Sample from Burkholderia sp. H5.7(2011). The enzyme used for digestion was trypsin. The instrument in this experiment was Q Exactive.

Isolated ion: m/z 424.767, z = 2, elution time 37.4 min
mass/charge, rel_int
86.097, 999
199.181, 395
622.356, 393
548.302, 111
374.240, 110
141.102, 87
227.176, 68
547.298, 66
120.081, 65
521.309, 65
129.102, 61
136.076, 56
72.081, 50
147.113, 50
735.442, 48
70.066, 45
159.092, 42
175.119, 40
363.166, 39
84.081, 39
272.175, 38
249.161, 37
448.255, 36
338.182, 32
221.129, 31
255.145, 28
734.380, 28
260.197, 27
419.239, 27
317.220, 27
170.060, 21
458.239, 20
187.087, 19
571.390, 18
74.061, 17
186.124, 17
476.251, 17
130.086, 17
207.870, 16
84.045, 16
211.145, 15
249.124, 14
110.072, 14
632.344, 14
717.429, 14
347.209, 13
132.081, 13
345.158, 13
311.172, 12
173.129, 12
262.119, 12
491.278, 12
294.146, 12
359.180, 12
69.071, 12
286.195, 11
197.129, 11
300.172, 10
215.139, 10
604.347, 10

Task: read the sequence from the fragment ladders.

The precursor at m/z 424.767 with charge 2+ has a neutral mass of 847.519 Da.

For the y series, read from the C-terminus and start from water plus a proton (19.018):
y1 147.113: +128.095 = K
y2 260.197: +113.084 = L/I
y3 317.220: +57.023 = G
y4 374.240: +57.020 = G
y5 521.309: +147.069 = F
y6 622.356: +101.047 = T
y7 735.442: +113.086 = L/I
Remaining mass between the last y ion and MH+: 113.08 = L/I

The match is the peptide LITFGGLK. Its calculated mass is 847.517 Da. The steps do not tell L from I, so the letters chosen there are not shown by the ladders.

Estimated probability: 0.99
Peaks accounted for: y(1) +K 147.113 | y(2) +L 260.197 | y(3) +G 317.220 | y(4) +G 374.240 | y(5) +F 521.309 | y(6) +T 622.356 | y(7) +I 735.442 | b(2) +LI 227.176 | y(1)-18 129.102 | y(1)-17 130.086 | y(6)-18 604.347 | y(7)-18 717.429 | a(2) 199.181 | internal IT-18 197.129 | internal IT 215.139 | internal TF-28 221.129 | internal TF 249.124 | internal FGG 262.119 | internal TFGG 363.166 | immonium T 74.061 | immonium K-17 84.081 | immonium L/I 86.097 | immonium F 120.081